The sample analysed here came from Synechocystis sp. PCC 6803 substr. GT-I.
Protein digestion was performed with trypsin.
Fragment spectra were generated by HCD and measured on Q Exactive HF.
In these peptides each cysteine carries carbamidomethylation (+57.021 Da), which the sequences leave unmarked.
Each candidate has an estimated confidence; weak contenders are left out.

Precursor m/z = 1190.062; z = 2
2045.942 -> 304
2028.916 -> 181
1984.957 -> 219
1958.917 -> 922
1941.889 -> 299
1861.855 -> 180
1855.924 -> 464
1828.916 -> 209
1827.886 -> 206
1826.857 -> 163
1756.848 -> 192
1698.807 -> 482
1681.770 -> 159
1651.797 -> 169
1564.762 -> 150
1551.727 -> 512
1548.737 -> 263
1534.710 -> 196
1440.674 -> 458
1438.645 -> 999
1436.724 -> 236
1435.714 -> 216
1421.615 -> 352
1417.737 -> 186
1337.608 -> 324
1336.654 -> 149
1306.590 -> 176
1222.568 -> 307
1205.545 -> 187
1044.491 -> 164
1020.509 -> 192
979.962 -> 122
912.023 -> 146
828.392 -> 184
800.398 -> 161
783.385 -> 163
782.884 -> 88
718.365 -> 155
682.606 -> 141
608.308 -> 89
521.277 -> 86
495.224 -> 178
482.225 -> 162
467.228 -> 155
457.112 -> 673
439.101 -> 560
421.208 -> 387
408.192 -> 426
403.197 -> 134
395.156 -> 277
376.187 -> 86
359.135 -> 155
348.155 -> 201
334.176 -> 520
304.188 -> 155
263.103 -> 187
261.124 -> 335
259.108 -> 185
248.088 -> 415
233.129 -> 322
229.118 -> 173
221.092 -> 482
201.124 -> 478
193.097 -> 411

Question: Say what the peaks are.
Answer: [(193.097, "a2"), (201.124, "internal-IS"), (221.092, "b2"), (229.118, "internal-VE"), (233.129, "internal-PY-CO"), (248.088, "y2"), (261.124, "internal-PY"), (263.103, "internal-FD"), (334.176, "b3"), (348.155, "internal-SPY"), (376.187, "internal-VEF"), (395.156, "y3"), (403.197, "b4-H2O"), (408.192, "internal-PYF"), (421.208, "b4"), (495.224, "internal-SPYF"), (521.277, "internal-PYFI"), (800.398, "a7"), (828.392, "b7"), (979.962, "y16^2+"), (1020.509, "y8"), (1205.545, "y10-NH3"), (1222.568, "y10"), (1337.608, "y11"), (1421.615, "y12-NH3"), (1438.645, "y12"), (1534.710, "y13-NH3"), (1551.727, "y13"), (1681.770, "y14-NH3"), (1698.807, "y14"), (1756.848, "b15"), (1855.924, "b16"), (1861.855, "y15"), (1941.889, "y16-NH3"), (1958.917, "y16"), (1984.957, "b17"), (2028.916, "y17-NH3"), (2045.942, "y17")]

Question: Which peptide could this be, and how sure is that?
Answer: GYISPYFITDSDRQLVEFDN
Probability correct: 99%
Alternative assignments: -

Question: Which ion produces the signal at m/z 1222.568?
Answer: m/z 1222.568 = y10; the last 10 residues (SDRQLVEFDN), charge 1+.

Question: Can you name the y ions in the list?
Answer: y2, y3, y8, y10, y11, y12, y13, y14, y15, y16 and y17.

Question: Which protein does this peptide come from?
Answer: Chaperonin GroEL 2 (groEL2, P22034), residues 196 to 215.

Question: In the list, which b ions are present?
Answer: b2, b3, b4, b7, b15, b16 and b17.